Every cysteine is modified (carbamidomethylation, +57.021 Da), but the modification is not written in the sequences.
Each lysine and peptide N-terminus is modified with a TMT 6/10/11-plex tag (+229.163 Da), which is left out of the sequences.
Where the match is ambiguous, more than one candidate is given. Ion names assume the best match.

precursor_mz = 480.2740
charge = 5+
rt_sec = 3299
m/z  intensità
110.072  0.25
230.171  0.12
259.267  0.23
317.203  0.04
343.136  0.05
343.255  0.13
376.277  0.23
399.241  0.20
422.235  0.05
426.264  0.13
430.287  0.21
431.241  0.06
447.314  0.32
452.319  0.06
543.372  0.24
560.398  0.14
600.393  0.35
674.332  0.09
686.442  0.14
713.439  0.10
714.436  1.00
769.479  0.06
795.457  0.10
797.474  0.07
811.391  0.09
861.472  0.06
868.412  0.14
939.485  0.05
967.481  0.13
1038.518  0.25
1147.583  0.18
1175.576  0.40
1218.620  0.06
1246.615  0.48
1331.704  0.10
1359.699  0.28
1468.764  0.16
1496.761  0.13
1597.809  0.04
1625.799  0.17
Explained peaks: y1+ 376.277, y2+ 447.314, y3+ 560.398, b1+ 317.203, b4+ 674.332, b5+ 811.391, b6+ 868.412, b7+ 967.481, b8+ 1038.518, b9+ 1175.576, b10+ 1246.615, b11+ 1359.699, b12+ 1496.761, b13+ 1625.799, y2-NH3+ 430.287, y3-NH3+ 543.372, a7+ 939.485, a9+ 1147.583, a10+ 1218.620, a11+ 1331.704, a12+ 1468.764, a13+ 1597.809, imm. H 110.072, whole tag 230.171
Matches:
#1 SNNEHGVAHAIHELVLAK: 99%
Modified residues: only the fixed ones; Precursor error: +0.2 ppm; Intensity explained: 60%; Cleavages seen: 14 of 17; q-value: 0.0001; Protein's organism: Bacillus subtilis; Measured neutral mass: 2396.334 Da; Residues the ladder does not order: N2-E4, L14-V15

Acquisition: Sample organism: Bacillus subtilis PY79. Sample details: strain: PY79; material: mature spores; extract: high pH reversed-phase peptide fraction; fraction: 5. Proteolysis was carried out with trypsin. Data acquired on Orbitrap Fusion.